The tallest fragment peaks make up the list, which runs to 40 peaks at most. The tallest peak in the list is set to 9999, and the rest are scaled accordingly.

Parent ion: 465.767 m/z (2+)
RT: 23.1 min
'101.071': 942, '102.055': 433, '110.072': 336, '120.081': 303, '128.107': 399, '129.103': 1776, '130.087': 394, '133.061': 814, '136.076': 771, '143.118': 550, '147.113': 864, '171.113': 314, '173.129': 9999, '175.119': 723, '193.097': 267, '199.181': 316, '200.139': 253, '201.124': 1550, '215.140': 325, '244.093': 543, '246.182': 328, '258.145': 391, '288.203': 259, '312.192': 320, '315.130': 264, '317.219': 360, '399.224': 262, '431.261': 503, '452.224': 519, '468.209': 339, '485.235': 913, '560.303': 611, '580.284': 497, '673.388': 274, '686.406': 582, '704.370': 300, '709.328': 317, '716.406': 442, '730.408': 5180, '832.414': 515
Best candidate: TVGIENAVK (confidence 0.99)
Monoisotopic mass: 929.5182 Da; Matched intensity: 70%; Backbone bonds with an ion: 7 of 8; Precursor neutral mass: 929.519 Da
Peak assignments:
'101.071': 942 [n/a], '102.055': 433 [imm E], '110.072': 336 [n/a], '120.081': 303 [n/a], '128.107': 399 [n/a], '129.103': 1776 [y1-H2O], '130.087': 394 [y1-NH3], '133.061': 814 [n/a], '136.076': 771 [n/a], '143.118': 550 [internal-GI-CO], '147.113': 864 [y1], '171.113': 314 [internal-GI], '173.129': 9999 [a2], '175.119': 723 [n/a], '193.097': 267 [n/a], '199.181': 316 [n/a], '200.139': 253 [n/a], '201.124': 1550 [b2], '215.140': 325 [n/a], '244.093': 543 [internal-EN], '246.182': 328 [y2], '258.145': 391 [b3], '288.203': 259 [n/a], '312.192': 320 [n/a], '315.130': 264 [internal-ENA], '317.219': 360 [y3], '399.224': 262 [internal-VGIE], '431.261': 503 [y4], '452.224': 519 [n/a], '468.209': 339 [n/a], '485.235': 913 [n/a], '560.303': 611 [y5], '580.284': 497 [n/a], '673.388': 274 [y6], '686.406': 582 [n/a], '704.370': 300 [n/a], '709.328': 317 [n/a], '716.406': 442 [n/a], '730.408': 5180 [y7], '832.414': 515 [n/a]

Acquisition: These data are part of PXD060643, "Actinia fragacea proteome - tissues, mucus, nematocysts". The sample is from Actinia fragacea. Conditions of this sample: extract: SDT buffer protein extract, trypsin digest. Cleavage enzyme: trypsin. The instrument in this experiment was Q Exactive HF; ions were fragmented by HCD.